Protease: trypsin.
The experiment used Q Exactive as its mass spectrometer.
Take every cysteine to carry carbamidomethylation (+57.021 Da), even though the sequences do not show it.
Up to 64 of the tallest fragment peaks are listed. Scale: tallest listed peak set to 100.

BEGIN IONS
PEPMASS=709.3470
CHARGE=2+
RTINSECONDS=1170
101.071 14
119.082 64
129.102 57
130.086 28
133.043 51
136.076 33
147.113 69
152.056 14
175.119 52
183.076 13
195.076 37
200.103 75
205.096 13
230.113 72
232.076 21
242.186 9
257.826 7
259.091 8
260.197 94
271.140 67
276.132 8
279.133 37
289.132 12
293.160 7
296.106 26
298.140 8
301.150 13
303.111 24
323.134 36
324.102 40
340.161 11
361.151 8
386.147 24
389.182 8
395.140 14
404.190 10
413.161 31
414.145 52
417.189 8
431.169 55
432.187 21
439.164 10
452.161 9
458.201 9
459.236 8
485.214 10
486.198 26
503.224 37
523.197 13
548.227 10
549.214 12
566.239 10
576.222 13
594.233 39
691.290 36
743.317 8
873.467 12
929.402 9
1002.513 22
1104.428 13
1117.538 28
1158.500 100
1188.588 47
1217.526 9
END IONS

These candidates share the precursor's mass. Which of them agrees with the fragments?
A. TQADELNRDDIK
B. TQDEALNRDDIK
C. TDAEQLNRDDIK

The answer is A. Number of matched b and y ions: 8 for A, 6 for B and 4 for C.

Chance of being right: 0.99
Ions assigned: 1158.500 -> b10, 260.197 -> y2, 230.113 -> b2, 147.113 -> y1, 129.102 -> y1-H2O, 1188.588 -> y10, 130.086 -> y1-NH3, 1117.538 -> y9, 1002.513 -> y8, 101.071 -> immonium Q, 301.150 -> b3, 242.186 -> y2-H2O